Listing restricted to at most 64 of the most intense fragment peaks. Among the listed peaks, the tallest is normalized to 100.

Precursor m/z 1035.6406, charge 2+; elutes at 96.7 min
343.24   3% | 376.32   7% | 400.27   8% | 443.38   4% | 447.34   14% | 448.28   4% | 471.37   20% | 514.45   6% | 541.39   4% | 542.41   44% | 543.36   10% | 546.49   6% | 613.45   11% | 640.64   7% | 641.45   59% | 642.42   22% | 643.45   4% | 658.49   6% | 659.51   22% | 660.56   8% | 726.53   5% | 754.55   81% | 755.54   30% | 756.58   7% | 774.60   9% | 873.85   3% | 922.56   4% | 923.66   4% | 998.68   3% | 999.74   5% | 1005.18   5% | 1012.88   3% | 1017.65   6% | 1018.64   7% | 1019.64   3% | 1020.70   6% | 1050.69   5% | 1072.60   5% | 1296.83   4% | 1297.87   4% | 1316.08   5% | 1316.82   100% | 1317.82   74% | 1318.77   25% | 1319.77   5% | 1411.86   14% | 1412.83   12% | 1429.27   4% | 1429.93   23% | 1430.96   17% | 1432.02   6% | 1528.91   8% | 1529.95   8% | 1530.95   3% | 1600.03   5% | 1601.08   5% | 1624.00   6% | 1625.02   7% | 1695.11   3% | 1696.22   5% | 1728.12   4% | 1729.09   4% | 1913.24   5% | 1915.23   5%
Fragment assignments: b1+ 343.24 | y1+ 376.32 | b2+ 400.27 | a3+ 443.38 | y2+ 447.34 | y2+ isotope 448.28 | b3+ 471.37 | a4+ 514.45 | b4+ 542.41 | b4+ isotope 543.36 | y3+ 546.49 | a5+ 613.45 | b5+ 641.45 | b5+ isotope 642.42 | y4+ 659.51 | y4+ isotope 660.56 | a6+ 726.53 | b6+ 754.55 | b6+ isotope 755.54 | y5+ 774.60 | b8+ 922.56 | y7+ 1020.70 | b9+ 1050.69 | b11+ 1296.83 | b11+ isotope 1297.87 | y10+ 1316.82 | y10+ isotope 1317.82 | b12+ 1411.86 | y11+ 1429.93 | y11+ isotope 1430.96 | y12+ 1528.91 | y12+ isotope 1529.95 | y13+ 1600.03 | y13+ isotope 1601.08 | b14+ 1624.00 | b14+ isotope 1625.02 | b15+ 1695.11 | y15+ 1728.12 | y15+ isotope 1729.09
Peptide matches: {"[+229.1629]-LGAAVLPAQFVDLVAK[+229.1629]": "99%"}
PTMs: a TMT 6/10/11-plex tag on the N-terminus and a TMT 6/10/11-plex tag on K16
Molecular formula: C92[13C]8H166N20[15N]2O24
Calculated mass: 2069.2654 Da
Cleavages seen: 13 of 15
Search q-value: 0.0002

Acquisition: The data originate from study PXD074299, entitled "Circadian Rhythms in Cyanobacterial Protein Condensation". The material is from Synechococcus elongatus PCC 7942 = FACHB-805. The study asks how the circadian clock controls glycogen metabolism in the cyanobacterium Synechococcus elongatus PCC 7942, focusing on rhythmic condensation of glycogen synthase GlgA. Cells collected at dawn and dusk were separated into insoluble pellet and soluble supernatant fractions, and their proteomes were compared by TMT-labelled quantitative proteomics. The peptides result from digestion with trypsin. Tandem mass spectra were obtained on Orbitrap Fusion Lumos by means of CID fragmentation. Fragment m/z values are accurate only to about 0.5.